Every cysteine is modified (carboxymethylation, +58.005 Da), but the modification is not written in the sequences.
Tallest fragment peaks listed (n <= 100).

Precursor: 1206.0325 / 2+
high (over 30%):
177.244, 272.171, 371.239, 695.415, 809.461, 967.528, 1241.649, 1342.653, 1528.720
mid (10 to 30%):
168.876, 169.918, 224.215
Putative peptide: VFCNMETGETCISANPLNVPR, 0.90
Modified residues: only the fixed ones | Molecular formula: C100H159N27O36S3 | Theoretical neutral mass: 2410.0603 Da | Error: -4.1 ppm | Matched intensity: 66% | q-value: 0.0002 | Protein match: Collagen alpha-1(III) chain (COL3A1, P02461) | Position in protein: 1292-1312 | Species: Homo sapiens | Order not fixed by the main ion series: V1-T7, G8-I12, S13-A14, P16-N18, P20-R21
Ion assignments: 272.171 (y2), 695.415 (y6), 1528.720 (y14), 967.528 (y9), 809.461 (y7), 371.239 (y3)

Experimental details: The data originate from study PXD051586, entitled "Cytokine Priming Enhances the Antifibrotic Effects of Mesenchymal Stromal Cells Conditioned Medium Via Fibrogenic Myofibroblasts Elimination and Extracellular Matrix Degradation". The specimen is from Homo sapiens. Protein cleavage by trypsin. Data were collected on Orbitrap Fusion.